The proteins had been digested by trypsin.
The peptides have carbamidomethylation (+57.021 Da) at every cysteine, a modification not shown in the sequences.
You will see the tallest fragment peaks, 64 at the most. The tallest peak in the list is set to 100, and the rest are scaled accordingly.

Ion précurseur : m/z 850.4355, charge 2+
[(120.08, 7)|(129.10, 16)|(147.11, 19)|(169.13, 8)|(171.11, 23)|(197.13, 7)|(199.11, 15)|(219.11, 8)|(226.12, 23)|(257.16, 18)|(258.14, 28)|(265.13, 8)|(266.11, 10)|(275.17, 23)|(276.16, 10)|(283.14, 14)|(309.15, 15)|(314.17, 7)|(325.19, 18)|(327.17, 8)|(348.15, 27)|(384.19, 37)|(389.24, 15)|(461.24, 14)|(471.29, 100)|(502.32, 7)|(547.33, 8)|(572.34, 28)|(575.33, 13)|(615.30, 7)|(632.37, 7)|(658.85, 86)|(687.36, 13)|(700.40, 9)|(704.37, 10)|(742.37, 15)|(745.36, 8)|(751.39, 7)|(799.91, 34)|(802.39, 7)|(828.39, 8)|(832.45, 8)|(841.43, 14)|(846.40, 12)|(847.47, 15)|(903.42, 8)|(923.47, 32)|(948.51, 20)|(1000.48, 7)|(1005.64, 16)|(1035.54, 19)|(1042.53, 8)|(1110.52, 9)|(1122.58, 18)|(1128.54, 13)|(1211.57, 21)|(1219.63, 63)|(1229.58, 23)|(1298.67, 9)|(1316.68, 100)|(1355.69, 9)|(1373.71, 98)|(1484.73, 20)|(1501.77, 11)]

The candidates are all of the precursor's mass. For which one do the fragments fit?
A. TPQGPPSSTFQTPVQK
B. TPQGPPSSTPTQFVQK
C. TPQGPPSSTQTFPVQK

Option A, TPQGPPSSTFQTPVQK.

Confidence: 0.99
Fragment assignments:
147.11 y1
275.17 y2
471.29 y4
572.34 y5
700.40 y6
847.47 y7
948.51 y8
1035.54 y9
1122.58 y10
1219.63 y11
1316.68 y12
658.85 y12(2+)
1373.71 y13
687.36 y13(2+)
1501.77 y14
751.39 y14(2+)
799.91 y15(2+)
199.11 b2
327.17 b3
384.19 b4
1000.48 b10
1128.54 b11
1229.58 b12
129.10 y1-H2O
257.16 y2-H2O
258.14 y2-NH3
1298.67 y12-H2O
1355.69 y13-H2O
1484.73 y14-NH3
742.37 y14-H2O(2+)
309.15 b3-H2O
1110.52 b11-H2O
1211.57 b12-H2O
171.11 a2
841.43 p-H2O(2+)
169.13 int PV-CO
197.13 int PV
226.12 int PQ
283.14 int PQG
325.19 int PVQ
120.08 immonium F